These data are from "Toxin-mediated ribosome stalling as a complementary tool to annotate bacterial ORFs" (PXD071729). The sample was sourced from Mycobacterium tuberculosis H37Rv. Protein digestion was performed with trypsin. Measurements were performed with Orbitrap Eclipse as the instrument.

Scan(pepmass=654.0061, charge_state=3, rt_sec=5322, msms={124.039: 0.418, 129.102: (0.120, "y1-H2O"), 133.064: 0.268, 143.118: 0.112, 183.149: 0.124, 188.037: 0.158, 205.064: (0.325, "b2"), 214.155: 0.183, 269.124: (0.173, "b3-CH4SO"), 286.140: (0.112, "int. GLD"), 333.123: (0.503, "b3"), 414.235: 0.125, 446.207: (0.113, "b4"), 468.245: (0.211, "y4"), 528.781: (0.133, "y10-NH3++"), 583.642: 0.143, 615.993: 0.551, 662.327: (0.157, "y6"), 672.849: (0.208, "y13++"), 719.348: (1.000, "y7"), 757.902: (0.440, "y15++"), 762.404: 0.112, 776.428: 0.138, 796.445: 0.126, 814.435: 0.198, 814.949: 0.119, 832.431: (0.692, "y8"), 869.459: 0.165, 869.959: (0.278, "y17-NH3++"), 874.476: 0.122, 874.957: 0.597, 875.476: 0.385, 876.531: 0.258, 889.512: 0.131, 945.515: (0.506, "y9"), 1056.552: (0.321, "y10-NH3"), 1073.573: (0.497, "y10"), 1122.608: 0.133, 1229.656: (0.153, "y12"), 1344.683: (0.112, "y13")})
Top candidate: GM[Oxidation]QIGLDGVQLLGGHGYTK
How sure: 0.50
Could also be: GM[Oxidation]QLGLDGVQLLGGHGYTK 0.50
I/L variants: identical fragment masses.